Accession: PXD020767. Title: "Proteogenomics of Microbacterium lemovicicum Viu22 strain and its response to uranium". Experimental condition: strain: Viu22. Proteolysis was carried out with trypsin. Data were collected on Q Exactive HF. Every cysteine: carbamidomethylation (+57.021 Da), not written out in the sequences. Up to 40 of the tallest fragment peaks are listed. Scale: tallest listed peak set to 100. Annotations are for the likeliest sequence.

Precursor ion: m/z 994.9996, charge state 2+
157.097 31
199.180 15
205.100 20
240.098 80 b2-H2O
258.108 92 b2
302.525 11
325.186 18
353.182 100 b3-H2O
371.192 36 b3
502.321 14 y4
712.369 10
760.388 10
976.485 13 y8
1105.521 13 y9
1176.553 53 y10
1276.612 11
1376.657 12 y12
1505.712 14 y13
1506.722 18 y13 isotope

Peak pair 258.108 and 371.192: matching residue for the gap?
Subtraction gives 113.084, which matches the residue mass of leucine or isoleucine (L/I) (113.084).

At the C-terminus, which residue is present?
Lysine, written K.

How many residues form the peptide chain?
It has 17 residues.

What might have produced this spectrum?
1. EQLLETVAETDEELLEK [0.99]

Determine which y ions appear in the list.
y4, y8, y9, y10, y12 and y13.